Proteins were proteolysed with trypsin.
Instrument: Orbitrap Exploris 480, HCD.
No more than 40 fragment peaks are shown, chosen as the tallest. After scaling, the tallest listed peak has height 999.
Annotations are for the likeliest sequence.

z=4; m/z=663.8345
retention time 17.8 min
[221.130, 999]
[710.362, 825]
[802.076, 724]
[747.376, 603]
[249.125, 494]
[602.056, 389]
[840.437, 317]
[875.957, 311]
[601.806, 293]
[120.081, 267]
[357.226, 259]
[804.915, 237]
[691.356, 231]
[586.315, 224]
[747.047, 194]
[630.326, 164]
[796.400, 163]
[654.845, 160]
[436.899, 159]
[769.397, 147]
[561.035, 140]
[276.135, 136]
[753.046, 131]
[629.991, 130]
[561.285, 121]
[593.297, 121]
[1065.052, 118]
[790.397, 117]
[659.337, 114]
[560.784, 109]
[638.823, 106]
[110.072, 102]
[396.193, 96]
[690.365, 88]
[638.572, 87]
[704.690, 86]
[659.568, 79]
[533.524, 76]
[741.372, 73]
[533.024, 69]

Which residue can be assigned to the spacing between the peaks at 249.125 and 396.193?
gap=147.068; residue=phenylalanine (F); residue mass=147.068

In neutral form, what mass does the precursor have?
The expression (m/z − 1.00728) × 4 evaluates to 2651.309 Da.

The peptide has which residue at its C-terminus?
R, arginine.

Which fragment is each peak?
357.23 [y6 2+], 586.32 [y11 2+], 654.85 [y12 2+ +H], 436.90 [y12 3+], 690.37 [y13 2+ +A], 769.40 [y15 2+ +GT], 804.92 [y16 2+ +A], 840.44 [y17 2+ +A], 875.96 [y18 2+ +A], 629.99 [y19 3+ +H], 691.36 [y21 3+ +PS], 1065.05 [y22 2+ +G], 710.36 [y22 3+], 753.05 [y23 3+ +Q], 802.08 [y24 3+ +F], 601.81 [y24 4+], 638.57 [y25 4+ +F], 249.13 [b2 +TF], 396.19 [b3 +F], 796.40 [y16-NH3 2+], 221.13 [a2], 659.34 [precursor-H2O 4+], 276.14 [internal FQ], 110.07 [imm. H], 120.08 [imm. F], 602.06 [y24 4+ 13C], 630.33 [y19 3+ 13C], 638.82 [y25 4+ 13C]

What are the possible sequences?
TFFQGPSHAAAGTAHGQSADLTARPR - 99%